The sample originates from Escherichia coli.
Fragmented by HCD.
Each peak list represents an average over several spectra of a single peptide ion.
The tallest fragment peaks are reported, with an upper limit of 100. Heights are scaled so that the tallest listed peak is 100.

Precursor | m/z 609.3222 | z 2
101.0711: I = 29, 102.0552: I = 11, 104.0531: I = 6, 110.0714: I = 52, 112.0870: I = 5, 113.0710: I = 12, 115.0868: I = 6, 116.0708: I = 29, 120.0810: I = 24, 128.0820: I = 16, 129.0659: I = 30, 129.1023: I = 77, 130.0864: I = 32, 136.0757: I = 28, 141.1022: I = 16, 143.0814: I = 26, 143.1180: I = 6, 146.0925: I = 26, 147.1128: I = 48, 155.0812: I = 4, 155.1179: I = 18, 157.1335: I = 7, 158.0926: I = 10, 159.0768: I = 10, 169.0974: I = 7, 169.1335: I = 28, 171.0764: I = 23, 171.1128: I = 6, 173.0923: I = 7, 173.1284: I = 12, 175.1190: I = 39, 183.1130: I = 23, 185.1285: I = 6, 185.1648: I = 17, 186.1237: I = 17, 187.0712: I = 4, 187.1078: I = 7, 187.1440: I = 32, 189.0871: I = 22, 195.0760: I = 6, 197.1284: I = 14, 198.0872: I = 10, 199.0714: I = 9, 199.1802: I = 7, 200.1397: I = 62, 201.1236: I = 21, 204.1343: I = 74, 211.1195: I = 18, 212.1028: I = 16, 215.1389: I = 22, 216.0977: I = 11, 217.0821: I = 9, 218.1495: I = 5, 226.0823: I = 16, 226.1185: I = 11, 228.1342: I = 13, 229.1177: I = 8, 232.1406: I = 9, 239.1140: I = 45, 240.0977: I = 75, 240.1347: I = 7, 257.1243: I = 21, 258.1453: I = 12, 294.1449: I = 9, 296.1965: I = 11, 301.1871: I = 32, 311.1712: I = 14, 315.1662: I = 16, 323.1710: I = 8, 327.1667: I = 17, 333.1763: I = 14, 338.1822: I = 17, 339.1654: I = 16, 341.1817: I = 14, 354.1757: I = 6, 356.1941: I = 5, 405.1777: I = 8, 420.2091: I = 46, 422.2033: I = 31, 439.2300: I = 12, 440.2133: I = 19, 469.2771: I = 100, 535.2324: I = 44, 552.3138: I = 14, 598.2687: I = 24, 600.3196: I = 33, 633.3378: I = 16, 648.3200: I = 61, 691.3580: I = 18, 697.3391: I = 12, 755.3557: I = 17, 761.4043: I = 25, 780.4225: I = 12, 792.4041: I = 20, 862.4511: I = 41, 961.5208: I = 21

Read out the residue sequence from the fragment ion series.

With m/z 609.3222 and charge 2+, the precursor has a neutral mass of 1216.630 Da.

y ladder, starting at 19.018 for water plus a proton, read from the C-terminus:
y1 147.1128: +128.0950 = K
y2 204.1343: +57.0215 = G
y3 333.1763: +129.0420 = E
y4 420.2091: +87.0328 = S
y5 535.2324: +115.0233 = D
y6 648.3200: +113.0876 = L/I
y7 761.4043: +113.0843 = L/I
y8 862.4511: +101.0468 = T
y9 961.5208: +99.0697 = V
Subtracting the last y ion from MH+: 256.12 = perhaps Q + Q

b-ion series, N-terminus onward, starting at 1.007 (a proton):
b2 257.1243: +256.1170 = perhaps Q + Q
b3 356.1941: +99.0698 = V

What the steps support is <256.1170>VTLLDSEGK; they leave the rest open. Leu and Ile weigh the same, so both are written L.

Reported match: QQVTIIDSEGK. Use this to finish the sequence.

256.1170 Da is QQ, whose residues add up to 256.117.
The whole peptide comes to 1216.630 Da, against 1216.630 measured.

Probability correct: 99%
Peak assignments:
mz,ion
147.1128,y1
204.1343,y2
333.1763,y3
420.2091,y4
535.2324,y5
648.3200,y6
761.4043,y7
862.4511,y8
961.5208,y9
257.1243,b2
356.1941,b3
129.1023,y1-H2O
130.0864,y1-NH3
186.1237,y2-H2O
187.1078,y2-NH3
315.1662,y3-H2O
239.1140,b2-H2O
240.0977,b2-NH3
338.1822,b3-H2O
339.1654,b3-NH3
439.2300,b4-H2O
440.2133,b4-NH3
552.3138,b5-H2O
780.4225,b7-H2O
101.0711,a1
600.3196,precursor-H2O(2+)
102.0552,Imm-E